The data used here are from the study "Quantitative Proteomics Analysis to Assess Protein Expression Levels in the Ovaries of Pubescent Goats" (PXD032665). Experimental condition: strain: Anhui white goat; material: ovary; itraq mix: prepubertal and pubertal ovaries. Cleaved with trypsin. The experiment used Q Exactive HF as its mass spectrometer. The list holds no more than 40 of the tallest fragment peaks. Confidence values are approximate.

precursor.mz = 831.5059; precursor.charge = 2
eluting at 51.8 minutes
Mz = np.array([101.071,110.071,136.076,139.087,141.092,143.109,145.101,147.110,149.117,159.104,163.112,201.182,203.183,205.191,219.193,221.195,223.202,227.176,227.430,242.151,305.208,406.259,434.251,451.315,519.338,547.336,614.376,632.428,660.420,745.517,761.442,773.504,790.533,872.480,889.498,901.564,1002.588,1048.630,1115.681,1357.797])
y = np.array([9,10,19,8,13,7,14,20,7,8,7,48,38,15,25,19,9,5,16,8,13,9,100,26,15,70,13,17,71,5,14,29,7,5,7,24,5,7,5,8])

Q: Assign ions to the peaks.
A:
m/z 451.32: y1
m/z 614.38: y2
m/z 761.44: y3
m/z 889.50: y4
m/z 1002.59: y5
m/z 1115.68: y6
m/z 434.25: b1
m/z 547.34: b2
m/z 660.42: b3
m/z 773.50: b4
m/z 901.56: b5
m/z 1048.63: b6
m/z 872.48: y4-NH3
m/z 406.26: a1
m/z 519.34: a2
m/z 632.43: a3
m/z 227.18: int(LL)
m/z 242.15: int(IQ)
m/z 101.07: imm. Q
m/z 136.08: imm. Y
m/z 305.21: tag ion

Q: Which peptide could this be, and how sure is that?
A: [+304.2054]-ELLIQFYK[+304.2054]
How sure: high, 99%

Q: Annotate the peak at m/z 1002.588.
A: Assignment for m/z 1002.588: y5, i.e. the last 5 residues (IQFYK), charge 1+.

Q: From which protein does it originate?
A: Protein argonaute-1 (AGO1, A0A452EA33), residues 705 to 712 (not unique: other genes encoding it, 38).

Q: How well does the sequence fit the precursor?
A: Calculated m/z 831.5080 implies an error of -2.5 ppm.